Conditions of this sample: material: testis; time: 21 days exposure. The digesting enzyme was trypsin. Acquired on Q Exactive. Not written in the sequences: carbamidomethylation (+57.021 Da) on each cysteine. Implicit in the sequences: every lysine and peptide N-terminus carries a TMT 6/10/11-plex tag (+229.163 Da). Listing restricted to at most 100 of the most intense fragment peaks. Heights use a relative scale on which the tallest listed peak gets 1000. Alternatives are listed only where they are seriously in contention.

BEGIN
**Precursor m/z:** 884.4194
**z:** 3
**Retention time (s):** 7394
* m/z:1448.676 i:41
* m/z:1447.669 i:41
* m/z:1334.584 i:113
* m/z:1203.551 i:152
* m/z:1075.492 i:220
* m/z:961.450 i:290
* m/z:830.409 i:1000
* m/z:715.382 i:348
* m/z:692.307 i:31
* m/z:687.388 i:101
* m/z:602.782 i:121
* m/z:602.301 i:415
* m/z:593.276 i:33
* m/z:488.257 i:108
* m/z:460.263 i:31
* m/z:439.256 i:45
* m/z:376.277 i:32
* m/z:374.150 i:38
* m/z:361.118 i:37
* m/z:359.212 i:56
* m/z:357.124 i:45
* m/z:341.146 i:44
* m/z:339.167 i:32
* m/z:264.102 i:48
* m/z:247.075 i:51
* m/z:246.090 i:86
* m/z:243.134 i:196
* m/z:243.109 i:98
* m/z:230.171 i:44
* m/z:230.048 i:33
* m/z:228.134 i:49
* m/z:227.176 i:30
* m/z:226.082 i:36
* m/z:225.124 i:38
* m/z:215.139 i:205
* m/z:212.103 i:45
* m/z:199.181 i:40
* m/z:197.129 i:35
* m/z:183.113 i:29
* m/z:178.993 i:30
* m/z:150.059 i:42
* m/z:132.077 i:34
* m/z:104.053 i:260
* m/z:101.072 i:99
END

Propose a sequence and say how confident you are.
EENLDMNQMLEQTLLELNNM
Conf.: 0.99

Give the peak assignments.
{"immonium Q": 101.072, "immonium M": 104.053, "y_1": 150.059, "TL-H2O internal": 197.129, "LL-CO internal": 199.181, "TL internal": 215.139, "LE-H2O internal": 225.124, "LL internal": 227.176, "NL internal": 228.134, "whole tag": 230.171, "NQ internal": 243.109, "LE internal": 243.134, "y_2-H2O": 246.090, "y_2-NH3": 247.075, "y_2": 264.102, "b_1": 359.212, "y_3-NH3": 361.118, "MNQ internal": 374.150, "a_2": 460.263, "b_2": 488.257, "b_3": 602.301, "a_4": 687.388, "b_4": 715.382, "b_5": 830.409, "b_6": 961.450, "b_7": 1075.492, "b_8": 1203.551, "b_9": 1334.584, "b_10": 1447.669, "b_10 isotope": 1448.676}

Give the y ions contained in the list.
y1 and y2.

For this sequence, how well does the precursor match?
The theoretical m/z is 884.4237, which gives an error of -4.8 ppm.